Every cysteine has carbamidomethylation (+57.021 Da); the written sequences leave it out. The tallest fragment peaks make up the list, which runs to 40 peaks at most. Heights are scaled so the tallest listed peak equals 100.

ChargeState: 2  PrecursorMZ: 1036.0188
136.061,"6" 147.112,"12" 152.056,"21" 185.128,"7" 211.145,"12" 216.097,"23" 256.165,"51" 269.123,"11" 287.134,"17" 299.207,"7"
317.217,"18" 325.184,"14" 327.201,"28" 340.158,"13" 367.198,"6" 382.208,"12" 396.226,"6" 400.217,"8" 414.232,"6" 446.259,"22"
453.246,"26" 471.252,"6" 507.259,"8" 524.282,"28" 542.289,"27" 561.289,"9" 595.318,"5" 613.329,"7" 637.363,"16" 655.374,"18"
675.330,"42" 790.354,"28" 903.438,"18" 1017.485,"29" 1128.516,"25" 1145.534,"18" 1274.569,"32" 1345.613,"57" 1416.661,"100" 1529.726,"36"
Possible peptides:
1. AALASQIAAEQNLDNDEGLK | 99%
Elemental formula: C86H143N25O34
Calculated mass: 2070.0229 Da
Precursor mass error: +0.1 ppm
Cleavages seen: 16 of 19
Source protein: Programmed cell death 6-interacting protein (PDCD6IP, Q8WUM4)
Taxon: Homo sapiens
Precursor neutral mass: 2070.023 Da
Cleavage: one end was not made by the enzyme
Residues the ladder does not order: A1-L3, G18-L19
Peak assignments: 147.11 y1, 185.13 internal-AL, 216.10 internal-SQ, 256.17 b3, 269.12 internal-ASQ-H2O, 287.13 internal-ASQ, 299.21 y3-H2O, 317.22 y3, 327.20 b4, 396.23 b5-H2O, 400.22 internal-LASQ, 414.23 b5, 446.26 y4, 524.28 b6-H2O, 542.29 b6, 561.29 y5, 637.36 b7-H2O, 655.37 b7, 675.33 y6, 790.35 y7, 903.44 y8, 1017.49 y9, 1128.52 y10-NH3, 1145.53 y10, 1274.57 y11, 1345.61 y12, 1416.66 y13, 1529.73 y14

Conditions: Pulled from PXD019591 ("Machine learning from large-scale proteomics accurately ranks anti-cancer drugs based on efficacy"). The material is from Homo sapiens. Sample details: material: cancer cell line. Enzyme used for proteolysis: trypsin. Acquired on Q Exactive Plus.